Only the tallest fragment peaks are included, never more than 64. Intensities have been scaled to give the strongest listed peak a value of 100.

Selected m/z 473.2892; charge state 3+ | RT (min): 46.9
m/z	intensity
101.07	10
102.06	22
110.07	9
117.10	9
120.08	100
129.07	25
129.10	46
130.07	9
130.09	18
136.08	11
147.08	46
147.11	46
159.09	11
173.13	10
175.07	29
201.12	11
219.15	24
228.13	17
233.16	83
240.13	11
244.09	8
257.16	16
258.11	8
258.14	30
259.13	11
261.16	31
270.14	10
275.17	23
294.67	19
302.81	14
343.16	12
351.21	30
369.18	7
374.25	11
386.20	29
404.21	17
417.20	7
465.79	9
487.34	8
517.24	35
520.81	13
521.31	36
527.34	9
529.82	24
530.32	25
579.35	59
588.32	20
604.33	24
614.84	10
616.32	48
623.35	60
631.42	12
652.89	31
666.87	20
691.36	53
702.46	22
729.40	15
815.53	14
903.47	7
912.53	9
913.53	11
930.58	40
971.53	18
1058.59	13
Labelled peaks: 101.07: imm Q, 120.08: imm F, 129.10: y(1)-H2O+, 130.09: y(1)-NH3+, 147.11: y(1)+, 233.16: a(2)+, 261.16: b(2)+, 343.16: internal VQD, 465.79: y(8)++, 520.81: y(9)-H2O++, 521.31: y(9)-NH3++, 529.82: y(9)++, 530.32: y(9)++ iso1, 579.35: y(10)++, 631.42: y(5)+, 652.89: y(11)++, 702.46: y(6)+, 930.58: y(8)+
Peptide matches:
- LFVQDLATRVKK (firm, 99%)
Formula: C65H112N18O17
Calculated mass: 1416.8453 Da
Precursor error: +0.3 ppm
Cleavages seen: 7 of 11
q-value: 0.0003
Protein: Kinesin-1 heavy chain (Kif5b, Q61768)
Residues: 802-813
Residues whose order the peaks leave open: D5-L6, T8-K11
Likely also present: SSWRVISSIEQK (3+), giving 175.07: b(2)+, 275.17: y(2)+, 404.21: y(3)+, 604.33: y(5)+, 616.32: b(5)+, 691.36: y(6)+, 729.40: b(6)+, 903.47: b(8)+

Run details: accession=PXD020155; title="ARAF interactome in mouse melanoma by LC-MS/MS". The sample originates from Mus musculus. Sample conditions: strain: NRAS-mutated mouse melanoma cells; material: cultured melanoma cells; medium: HAM F-12 with 10% fetal bovine serum; extract: anti-ARAF immunoprecipitation, on-bead tryptic digest. Peptides were produced with trypsin as the protease. The instrument was Q Exactive HF-X, and the fragmentation method was HCD.